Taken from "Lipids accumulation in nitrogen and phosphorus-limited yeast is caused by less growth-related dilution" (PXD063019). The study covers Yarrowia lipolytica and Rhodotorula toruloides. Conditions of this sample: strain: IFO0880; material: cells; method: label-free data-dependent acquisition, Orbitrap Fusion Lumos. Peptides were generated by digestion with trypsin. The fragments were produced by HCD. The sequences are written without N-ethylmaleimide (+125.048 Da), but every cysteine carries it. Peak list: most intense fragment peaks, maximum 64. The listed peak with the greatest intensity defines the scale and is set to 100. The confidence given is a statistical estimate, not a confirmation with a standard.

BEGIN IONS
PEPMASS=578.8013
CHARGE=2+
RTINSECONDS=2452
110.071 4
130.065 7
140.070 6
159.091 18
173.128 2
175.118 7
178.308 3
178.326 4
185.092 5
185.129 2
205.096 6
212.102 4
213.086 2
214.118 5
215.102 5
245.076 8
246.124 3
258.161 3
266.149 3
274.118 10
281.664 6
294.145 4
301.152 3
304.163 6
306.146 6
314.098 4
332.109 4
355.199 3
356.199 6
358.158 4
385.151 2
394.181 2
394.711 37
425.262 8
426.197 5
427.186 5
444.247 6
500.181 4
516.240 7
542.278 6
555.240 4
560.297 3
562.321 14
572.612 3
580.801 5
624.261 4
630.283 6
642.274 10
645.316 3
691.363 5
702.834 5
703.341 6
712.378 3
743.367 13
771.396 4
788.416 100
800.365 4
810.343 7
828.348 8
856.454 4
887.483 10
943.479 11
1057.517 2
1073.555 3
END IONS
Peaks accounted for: y1 +R 175.118 | y2 +E 304.163 | y4 +PD 516.240 | y5 +N 630.283 | y6 +L 743.367 | y7 +L 856.454 | y8 +S 943.479 | y9 +N 1057.517 | b2 +VN 214.118 | b3 +S 301.152
Candidate: VNSLLNPDER [fairly high, 90%]
Modifications: none | Molecular formula: C48H81N15O18 | Precursor mass error: -0.3 ppm | Bonds covered: 8 of 9 | Measured neutral mass: 1155.588 Da